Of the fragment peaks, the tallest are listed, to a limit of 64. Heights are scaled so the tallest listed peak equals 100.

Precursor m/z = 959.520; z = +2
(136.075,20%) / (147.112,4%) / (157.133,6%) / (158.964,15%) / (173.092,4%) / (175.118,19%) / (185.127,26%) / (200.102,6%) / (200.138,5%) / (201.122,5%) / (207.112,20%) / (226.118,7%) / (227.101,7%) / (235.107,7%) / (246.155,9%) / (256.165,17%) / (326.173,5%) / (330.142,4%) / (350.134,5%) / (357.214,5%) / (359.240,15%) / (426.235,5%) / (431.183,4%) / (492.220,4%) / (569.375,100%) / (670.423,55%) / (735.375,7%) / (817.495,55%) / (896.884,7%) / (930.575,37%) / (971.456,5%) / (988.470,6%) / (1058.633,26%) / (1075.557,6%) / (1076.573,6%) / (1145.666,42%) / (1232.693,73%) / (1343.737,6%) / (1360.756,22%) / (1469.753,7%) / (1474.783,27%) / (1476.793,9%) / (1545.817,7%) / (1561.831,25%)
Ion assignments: 175.118 [y1 +R] | 246.155 [y2 +A] | 359.240 [y3 +L] | 569.375 [y5 +PI] | 670.423 [y6 +T] | 817.495 [y7 +F] | 930.575 [y8 +L] | 1058.633 [y9 +Q] | 1145.666 [y10 +S] | 1232.693 [y11 +S] | 1360.756 [y12 +Q] | 1474.783 [y13 +N] | 1561.831 [y14 +S] | 185.127 [b2 +IA] | 256.165 [b3 +A] | 357.214 [b4 +T] | 988.470 [b10] | 1343.737 [y12-NH3] | 426.235 [b5-H2O] | 157.133 [a2] | 173.092 [int(AT)] | 330.142 [int(SNQ)]
Hits: {"IAATSNQSSQLFTPILAR": "99%"}
PTMs: none | Monoisotopic mass: 1917.0320 Da | Matched intensity: 77% | Backbone bonds with an ion: 15 of 17 | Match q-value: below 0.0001 | Source protein: Exocyst complex component EXO70 (EXO70, P19658)

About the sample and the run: In terms of species, the sample is from Saccharomyces cerevisiae. Recorded for this sample: material: whole cell lysate, affinity pulldown eluate; medium: YPD; time: mid-exponential phase. Protease: trypsin. What were the spectra measured on? Q Exactive.